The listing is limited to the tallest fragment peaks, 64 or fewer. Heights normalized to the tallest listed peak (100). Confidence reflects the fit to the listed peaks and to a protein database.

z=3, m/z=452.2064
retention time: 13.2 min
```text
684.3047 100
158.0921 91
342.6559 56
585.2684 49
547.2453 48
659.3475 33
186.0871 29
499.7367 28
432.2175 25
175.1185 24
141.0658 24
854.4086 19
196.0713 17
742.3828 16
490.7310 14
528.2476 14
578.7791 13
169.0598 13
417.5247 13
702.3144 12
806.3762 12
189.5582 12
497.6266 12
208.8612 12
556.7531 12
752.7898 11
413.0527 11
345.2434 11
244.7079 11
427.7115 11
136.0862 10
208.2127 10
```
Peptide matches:
1) NAGGGGSGIHDQER | firm
Modifications: none
Calculated mass: 1353.6022 Da
Intensity explained: 69%
Backbone bonds with an ion: 9 of 13
Protein match: Uncharacterized protein (AXG93_4225s1280, A0A176WSL7)
Protein positions: 126-139
Neutral mass: 1353.597 Da
Ions assigned:
158.0921,a2
169.0598,b2-NH3
175.1185,y1
186.0871,b2
342.6559,y5 2+
427.7115,y7 2+
432.2175,y3
490.7310,y9-H2O 2+
499.7367,y9 2+
528.2476,y10 2+
547.2453,y4
556.7531,y11 2+
585.2684,y12 2+
684.3047,y5
854.4086,y7

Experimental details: Source species: Marchantia polymorpha. Peptides were produced with trypsin as the protease. Instrument: Orbitrap Exploris 480; fragmentation: HCD.